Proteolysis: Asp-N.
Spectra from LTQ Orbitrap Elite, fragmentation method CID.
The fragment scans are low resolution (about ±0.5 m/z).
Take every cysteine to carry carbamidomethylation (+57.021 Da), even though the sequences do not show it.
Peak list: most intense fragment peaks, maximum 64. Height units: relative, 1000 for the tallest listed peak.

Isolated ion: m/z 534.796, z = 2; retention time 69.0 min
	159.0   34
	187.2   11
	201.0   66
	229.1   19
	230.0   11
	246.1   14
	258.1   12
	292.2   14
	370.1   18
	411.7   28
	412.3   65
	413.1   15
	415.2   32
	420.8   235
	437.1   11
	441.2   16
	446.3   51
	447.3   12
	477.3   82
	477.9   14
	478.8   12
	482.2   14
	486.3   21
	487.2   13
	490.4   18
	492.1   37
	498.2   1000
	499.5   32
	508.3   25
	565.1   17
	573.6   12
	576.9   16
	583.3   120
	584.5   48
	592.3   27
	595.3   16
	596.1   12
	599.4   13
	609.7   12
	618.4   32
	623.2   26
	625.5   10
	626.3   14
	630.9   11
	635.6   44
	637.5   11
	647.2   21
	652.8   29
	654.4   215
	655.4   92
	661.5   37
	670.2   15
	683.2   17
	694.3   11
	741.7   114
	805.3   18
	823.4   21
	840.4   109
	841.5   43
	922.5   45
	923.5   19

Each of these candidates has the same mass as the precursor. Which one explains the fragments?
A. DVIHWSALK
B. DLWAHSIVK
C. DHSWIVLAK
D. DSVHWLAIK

It is B, DLWAHSIVK. How many b and y ions match? 4 for A, 15 for B, 3 for C and 5 for D.

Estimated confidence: very strong, 99%
Annotation:
  446.3 y4
  583.3 y5
  654.4 y6
  840.4 y7
  420.8 y7++
  477.3 y8++
  415.2 b3
  486.3 b4
  623.2 b5
  922.5 b8
  201.0 a2
  159.0 imm. W
  447.3 y4 isotope
  584.5 y5 isotope
  655.4 y6 isotope
  841.5 y7 isotope
  923.5 b8 isotope